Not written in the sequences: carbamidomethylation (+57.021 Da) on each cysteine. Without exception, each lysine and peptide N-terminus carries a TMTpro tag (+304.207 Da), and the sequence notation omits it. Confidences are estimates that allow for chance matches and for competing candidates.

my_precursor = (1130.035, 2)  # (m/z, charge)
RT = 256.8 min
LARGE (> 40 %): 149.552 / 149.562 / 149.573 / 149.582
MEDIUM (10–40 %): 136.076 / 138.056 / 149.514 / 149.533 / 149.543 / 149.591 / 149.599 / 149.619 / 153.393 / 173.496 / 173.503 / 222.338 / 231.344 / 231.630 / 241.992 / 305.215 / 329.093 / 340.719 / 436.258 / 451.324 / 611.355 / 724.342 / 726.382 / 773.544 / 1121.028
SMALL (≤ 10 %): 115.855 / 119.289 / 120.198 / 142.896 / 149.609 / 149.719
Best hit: MACGAEFSMLMDCK
Estimated confidence: fairly confident
Chemical formula: C82[13C]14H157N19[15N]4O28S5
Theoretical neutral mass: 2258.0523 Da
Explained intensity: 17%
Bond coverage: 4 of 13
Measured neutral mass: 2258.055 Da
Order taken from the database: A2-M11
Peaks accounted for:
305.215 tag ion
436.258 b1
451.324 y1
611.355 y2
726.382 y3
1121.028 parent-H2O++

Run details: In terms of species, the sample is from Mus musculus. The proteins were cleaved with trypsin. Fragmentation: HCD; instrument: Orbitrap Fusion.